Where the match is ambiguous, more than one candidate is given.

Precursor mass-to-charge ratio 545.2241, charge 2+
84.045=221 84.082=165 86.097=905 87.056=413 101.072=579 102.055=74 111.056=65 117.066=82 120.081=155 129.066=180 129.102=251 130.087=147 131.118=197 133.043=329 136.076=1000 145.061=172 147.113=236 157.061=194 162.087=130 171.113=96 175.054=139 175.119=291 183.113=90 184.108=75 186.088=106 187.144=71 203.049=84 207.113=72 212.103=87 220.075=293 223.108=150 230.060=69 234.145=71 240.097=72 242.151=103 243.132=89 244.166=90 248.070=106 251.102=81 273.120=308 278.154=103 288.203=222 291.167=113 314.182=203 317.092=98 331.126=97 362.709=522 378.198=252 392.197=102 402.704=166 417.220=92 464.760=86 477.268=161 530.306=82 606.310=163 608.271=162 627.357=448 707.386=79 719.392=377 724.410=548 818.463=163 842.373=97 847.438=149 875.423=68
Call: C(cam)SSFSENMK
Chance of being right: 0.99
Modifications: carbamidomethylation on C1 | Monoisotopic mass: 1088.4267 Da | Error: +6.4 ppm | Share of listed intensity explained: 24% | Organism: Felis catus | Neutral mass: 1088.434 Da | Residues the ladder does not order: C1-S2, S3-F4, S5-E6
Marked peaks:
  84.045 E-H2O immonium
  84.082 K-NH3 immonium
  87.056 N immonium
  102.055 E immonium
  120.081 F immonium
  129.102 y1-H2O
  130.087 y1-NH3
  133.043 a1
  147.113 y1
  220.075 a2
  230.060 b2-H2O
  248.070 b2
  278.154 y2
  317.092 b3-H2O
  392.197 y3
  608.271 y5
  842.373 y7
Likely interfering peptide: SGQVLEVSGSK, charge 2, m/z 545.79; its peaks: b2 145.061, y2 234.145, b3 273.120, y3 291.167, y4 378.198, y5 477.268, y6 606.310, y7 719.392, y8 818.463

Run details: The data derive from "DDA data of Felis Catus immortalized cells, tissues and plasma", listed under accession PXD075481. Taxon: Felis catus. Experimental condition: material: brain tissue; health: healthy. Enzymatic digestion was performed using trypsin. Mass spectrometer: Q Exactive HF. Fragmentation method: HCD.